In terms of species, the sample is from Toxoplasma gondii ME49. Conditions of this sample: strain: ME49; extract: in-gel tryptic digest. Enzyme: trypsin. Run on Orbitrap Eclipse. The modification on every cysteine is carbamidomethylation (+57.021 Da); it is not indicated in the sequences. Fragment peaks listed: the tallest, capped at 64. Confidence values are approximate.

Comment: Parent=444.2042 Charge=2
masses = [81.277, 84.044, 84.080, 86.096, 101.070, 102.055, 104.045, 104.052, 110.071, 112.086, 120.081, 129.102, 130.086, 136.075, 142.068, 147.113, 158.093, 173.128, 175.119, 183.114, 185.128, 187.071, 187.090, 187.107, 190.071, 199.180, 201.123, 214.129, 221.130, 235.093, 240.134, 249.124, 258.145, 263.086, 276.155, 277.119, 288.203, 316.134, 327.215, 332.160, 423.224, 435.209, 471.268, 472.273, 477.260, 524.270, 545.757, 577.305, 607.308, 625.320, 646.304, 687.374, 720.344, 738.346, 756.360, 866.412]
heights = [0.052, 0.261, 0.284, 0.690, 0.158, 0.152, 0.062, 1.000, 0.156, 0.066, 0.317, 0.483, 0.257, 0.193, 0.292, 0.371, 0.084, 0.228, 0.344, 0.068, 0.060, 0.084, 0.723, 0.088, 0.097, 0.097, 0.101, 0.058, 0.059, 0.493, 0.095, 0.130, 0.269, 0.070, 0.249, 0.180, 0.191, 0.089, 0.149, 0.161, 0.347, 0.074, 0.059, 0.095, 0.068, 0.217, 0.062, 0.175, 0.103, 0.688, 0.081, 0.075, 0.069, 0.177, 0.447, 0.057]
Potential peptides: {"MMTTFEK": 0.99}
Molecular formula: C38H62N8O12S2
Error: +1.1 ppm
Intensity explained: 56%
Protein match: Transmembrane protein (TGME49_212300, S8G5E3)
Location: 309-315
Protein's organism: Toxoplasma gondii
Order taken from the database: none
Annotated peaks:
84.04 immonium E-H2O
84.08 immonium K-NH3
102.06 immonium E
104.05 immonium M
120.08 immonium F
129.10 y1-H2O+
130.09 y1-NH3+
147.11 y1+
221.13 int TF-CO
235.09 a2+
249.12 int TF
258.15 y2-H2O+
263.09 b2+
276.16 y2+
277.12 int FE
423.22 y3+
524.27 y4+
607.31 y5-H2O+
625.32 y5+
738.35 y6-H2O+
756.36 y6+